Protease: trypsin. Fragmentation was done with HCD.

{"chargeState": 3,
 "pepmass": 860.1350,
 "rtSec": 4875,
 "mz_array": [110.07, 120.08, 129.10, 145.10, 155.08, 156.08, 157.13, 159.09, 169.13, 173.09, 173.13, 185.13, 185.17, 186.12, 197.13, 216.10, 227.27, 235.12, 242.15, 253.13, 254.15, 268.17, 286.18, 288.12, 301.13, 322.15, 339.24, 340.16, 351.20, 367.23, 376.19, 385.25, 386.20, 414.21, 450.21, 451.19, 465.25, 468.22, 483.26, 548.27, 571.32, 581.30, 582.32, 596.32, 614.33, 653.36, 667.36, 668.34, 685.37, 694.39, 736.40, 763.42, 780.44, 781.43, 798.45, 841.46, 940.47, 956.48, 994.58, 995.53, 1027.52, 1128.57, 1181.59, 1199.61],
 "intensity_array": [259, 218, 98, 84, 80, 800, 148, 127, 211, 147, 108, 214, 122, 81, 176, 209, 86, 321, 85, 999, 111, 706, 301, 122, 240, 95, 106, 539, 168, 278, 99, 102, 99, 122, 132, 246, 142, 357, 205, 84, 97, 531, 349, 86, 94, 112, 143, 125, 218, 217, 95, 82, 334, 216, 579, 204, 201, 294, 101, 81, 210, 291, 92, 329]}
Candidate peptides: {"LATVWNIPVATNVATADFIIQSPH": "very likely, 90%"}
Modifications: none
Molecular formula: C119H184N30O34
Mass error: +9.3 ppm
Intensity explained: 87%
Backbone bonds with an ion: 18 of 23
Precursor neutral mass: 2577.383 Da
Cleavage: one end was not made by the enzyme
Matched peaks:
253.13: y2+
156.08: y1+
268.17: b3-H2O+
798.45: b7+
340.16: y3+
581.30: y5+
468.22: y4+
582.32: int(PVATNV)
780.44: b7-H2O+
1199.61: y11+
235.12: y2-H2O+
286.18: b3+
956.48: y8+
1128.57: y10+
367.23: b4-H2O+
110.07: imm(H)
451.19: y4-NH3+
301.13: int(WN)
120.08: imm(F)
685.37: b6+
694.39: y6+
781.43: b7-NH3+
185.13: b2+
169.13: int(PV-CO)
1027.52: y9+
216.10: int(TN)
483.26: int(PVATN)
841.46: y7+
197.13: int(PV)
157.13: a2+
173.09: int(AT)
667.36: b6-H2O+
450.21: y4-H2O+
159.09: imm(W)
668.34: b6-NH3+
288.12: int(TAD)
414.21: int(WNI)
385.25: b4+
994.58: b9+
376.19: int(DFI)
386.20: int(VATN)
571.32: b5+
322.15: y3-H2O+
1181.59: y11-H2O+
242.15: int(IQ)
145.10: int(AT-CO)
995.53: y19-H2O++
155.08: int(AT-H2O)